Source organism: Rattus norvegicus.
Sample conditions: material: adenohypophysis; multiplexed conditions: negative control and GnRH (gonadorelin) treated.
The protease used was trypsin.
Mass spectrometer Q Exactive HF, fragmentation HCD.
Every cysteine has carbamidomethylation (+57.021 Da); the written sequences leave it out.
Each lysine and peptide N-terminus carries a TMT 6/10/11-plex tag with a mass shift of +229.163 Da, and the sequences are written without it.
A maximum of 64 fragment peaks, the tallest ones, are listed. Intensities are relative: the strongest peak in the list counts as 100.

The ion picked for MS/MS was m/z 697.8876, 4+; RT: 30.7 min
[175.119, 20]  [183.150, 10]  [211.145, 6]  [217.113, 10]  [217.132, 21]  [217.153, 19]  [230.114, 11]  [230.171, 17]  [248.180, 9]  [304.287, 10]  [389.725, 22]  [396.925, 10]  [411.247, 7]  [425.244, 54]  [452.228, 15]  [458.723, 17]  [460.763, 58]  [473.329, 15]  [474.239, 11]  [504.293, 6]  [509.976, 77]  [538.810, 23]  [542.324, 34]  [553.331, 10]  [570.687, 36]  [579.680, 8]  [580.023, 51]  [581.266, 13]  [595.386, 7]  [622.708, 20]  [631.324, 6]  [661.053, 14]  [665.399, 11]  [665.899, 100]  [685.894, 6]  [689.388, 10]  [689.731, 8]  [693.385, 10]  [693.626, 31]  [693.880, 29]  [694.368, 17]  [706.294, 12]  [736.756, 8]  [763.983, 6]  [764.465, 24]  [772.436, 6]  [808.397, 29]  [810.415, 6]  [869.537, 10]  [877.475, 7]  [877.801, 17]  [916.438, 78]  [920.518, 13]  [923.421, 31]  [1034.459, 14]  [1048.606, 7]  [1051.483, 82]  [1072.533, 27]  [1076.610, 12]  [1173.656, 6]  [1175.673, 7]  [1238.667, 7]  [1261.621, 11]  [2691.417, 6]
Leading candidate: EDKKPQNPIQDNLENYR, confident
Formula: C113[13C]12H201N30[15N]3O38
Calculated monoisotopic mass: 2787.5124 Da
Bond coverage: 10 of 16
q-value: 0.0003
Species: Rattus norvegicus
Assignments:
* 175.12 = y1
* 452.23 = y3
* 581.27 = y4
* 808.40 = y6
* 923.42 = y7
* 1051.48 = y8
* 1261.62 = y10
* 631.32 = y10^2+
* 772.44 = y15^3+
* 474.24 = b2
* 396.93 = b4^3+
* 764.47 = b7^2+
* 509.98 = b7^3+
* 542.32 = b8^3+
* 869.54 = b9^2+
* 580.02 = b9^3+
* 622.71 = b10^3+
* 661.05 = b11^3+
* 736.76 = b13^3+
* 1034.46 = y8-17
* 693.39 = parent-18^4+
* 693.63 = parent-17^4+
* 183.15 = internal-PI-28
* 211.15 = internal-PI
* 230.17 = whole tag
* 693.88 = parent-17^4+ isotope